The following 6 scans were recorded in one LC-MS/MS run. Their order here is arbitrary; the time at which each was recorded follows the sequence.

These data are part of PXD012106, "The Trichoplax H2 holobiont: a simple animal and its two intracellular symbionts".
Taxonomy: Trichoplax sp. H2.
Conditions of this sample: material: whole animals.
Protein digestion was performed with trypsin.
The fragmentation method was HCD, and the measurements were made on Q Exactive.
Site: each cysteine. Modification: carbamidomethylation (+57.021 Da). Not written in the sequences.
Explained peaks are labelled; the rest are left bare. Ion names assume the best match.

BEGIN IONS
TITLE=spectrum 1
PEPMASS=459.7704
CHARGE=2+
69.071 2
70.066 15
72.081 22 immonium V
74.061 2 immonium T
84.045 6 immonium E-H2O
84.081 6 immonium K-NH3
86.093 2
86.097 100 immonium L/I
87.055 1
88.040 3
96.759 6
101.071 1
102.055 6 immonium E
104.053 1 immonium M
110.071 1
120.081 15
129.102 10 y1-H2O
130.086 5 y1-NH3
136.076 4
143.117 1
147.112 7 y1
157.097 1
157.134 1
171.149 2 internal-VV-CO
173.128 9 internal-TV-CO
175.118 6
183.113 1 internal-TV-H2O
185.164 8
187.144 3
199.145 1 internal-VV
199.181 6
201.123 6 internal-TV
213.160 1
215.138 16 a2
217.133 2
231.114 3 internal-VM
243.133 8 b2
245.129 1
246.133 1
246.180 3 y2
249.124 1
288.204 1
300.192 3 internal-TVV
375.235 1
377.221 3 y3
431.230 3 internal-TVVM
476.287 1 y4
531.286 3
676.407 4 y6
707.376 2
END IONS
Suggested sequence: LETVVMVK
Probability: 0.98
RT: 125.3 min

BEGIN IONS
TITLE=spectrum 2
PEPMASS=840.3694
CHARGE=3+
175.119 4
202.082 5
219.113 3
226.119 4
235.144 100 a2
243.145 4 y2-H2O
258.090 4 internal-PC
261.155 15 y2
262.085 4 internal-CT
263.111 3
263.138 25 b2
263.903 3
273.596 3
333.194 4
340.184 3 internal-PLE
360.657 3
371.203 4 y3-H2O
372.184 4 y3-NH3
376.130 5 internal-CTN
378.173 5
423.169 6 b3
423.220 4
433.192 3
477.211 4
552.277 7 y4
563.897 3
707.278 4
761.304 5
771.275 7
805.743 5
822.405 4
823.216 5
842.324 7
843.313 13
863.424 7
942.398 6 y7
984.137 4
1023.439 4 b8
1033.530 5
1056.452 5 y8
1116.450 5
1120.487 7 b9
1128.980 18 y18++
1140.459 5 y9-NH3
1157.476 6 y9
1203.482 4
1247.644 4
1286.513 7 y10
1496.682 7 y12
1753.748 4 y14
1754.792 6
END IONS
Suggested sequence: YVCTNKPCPLETNTCEYQNK
Probability: 0.99
RT: 97.7 min

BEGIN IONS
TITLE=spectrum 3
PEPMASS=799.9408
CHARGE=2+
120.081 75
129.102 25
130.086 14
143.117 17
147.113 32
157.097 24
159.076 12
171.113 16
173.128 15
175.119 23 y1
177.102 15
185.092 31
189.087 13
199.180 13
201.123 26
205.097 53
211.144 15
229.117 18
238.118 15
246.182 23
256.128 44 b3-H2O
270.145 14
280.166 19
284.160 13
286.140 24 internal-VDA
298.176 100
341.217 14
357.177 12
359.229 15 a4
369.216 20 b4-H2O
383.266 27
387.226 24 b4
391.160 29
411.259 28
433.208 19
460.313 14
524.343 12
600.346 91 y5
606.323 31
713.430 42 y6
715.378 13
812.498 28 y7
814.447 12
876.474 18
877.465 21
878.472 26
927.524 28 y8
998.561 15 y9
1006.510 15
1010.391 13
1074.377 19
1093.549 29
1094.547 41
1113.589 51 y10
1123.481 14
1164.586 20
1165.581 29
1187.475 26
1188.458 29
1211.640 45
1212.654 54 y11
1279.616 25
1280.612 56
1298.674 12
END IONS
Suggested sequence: VSSIVDADVLPVTQR
Probability: 0.99
Probable co-eluting peptide: SPLIIFQDCDM[Oxidation]DK (2+, m/z 799.36): y1 147.113, b2 185.092, b3 298.176, b4 411.259, b5 524.343, y9 1187.475
RT: 226.1 min

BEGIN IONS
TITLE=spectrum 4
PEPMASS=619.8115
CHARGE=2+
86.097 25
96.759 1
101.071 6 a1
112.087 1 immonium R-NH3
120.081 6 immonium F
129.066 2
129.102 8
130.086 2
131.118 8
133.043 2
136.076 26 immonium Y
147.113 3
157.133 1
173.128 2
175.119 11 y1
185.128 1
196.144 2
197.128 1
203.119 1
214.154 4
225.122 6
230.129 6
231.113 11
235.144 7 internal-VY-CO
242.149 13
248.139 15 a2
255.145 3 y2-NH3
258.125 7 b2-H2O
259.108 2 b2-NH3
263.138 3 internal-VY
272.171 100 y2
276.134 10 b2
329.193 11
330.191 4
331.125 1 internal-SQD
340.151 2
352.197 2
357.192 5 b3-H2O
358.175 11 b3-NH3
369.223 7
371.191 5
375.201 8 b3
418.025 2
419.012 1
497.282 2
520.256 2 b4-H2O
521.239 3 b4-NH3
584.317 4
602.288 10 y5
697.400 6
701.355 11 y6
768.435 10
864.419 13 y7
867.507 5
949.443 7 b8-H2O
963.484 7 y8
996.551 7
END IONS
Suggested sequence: QFVYVSQDPR
Probability: 0.99
Probable co-eluting peptide: LQEVALSQPPR (2+, m/z 619.35): b2 242.149, y3 369.223, b3 371.191, y4 497.282, y5 584.317, y6 697.400, y7 768.435, y8 867.507, y9 996.551
RT: 119.3 min

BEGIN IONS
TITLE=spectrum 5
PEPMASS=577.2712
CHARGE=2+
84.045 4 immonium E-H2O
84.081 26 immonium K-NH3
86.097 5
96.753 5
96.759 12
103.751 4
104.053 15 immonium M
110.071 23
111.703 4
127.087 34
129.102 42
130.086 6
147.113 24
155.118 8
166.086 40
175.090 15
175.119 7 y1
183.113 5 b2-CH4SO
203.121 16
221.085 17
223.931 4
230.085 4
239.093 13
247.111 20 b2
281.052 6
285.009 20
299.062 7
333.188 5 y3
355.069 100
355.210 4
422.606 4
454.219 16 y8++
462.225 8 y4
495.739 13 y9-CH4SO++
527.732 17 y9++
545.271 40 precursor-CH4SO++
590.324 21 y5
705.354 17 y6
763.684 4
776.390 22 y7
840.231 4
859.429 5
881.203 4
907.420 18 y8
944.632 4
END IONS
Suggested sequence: VM[Oxidation]MADKETGR
Probability: 0.99
RT: 39.2 min

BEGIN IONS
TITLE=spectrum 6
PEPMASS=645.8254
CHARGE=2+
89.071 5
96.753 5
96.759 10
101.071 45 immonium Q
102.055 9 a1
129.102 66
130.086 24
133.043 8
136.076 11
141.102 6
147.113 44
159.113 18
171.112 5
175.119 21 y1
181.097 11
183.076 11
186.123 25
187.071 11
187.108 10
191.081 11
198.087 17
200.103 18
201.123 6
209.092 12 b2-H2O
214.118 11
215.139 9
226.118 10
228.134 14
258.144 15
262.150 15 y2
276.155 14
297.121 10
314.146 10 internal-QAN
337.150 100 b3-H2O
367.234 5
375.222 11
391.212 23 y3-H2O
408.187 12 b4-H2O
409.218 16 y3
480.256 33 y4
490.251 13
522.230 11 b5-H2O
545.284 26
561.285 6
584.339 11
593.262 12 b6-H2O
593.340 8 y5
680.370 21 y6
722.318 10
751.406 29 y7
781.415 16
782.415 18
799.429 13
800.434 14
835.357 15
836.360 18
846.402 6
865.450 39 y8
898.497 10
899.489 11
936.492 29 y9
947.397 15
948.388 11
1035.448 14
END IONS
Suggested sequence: EPQANASLAFSR
Probability: 0.99
Probable co-eluting peptide: KLDNLQSVAQNCADVEK (3+, m/z 644.65): y1 147.113, y2 276.155, y3 375.222, y4 490.251, y5 561.285, b5 584.339, b7 799.429, y7 835.357, b8 898.497
RT: 121.0 min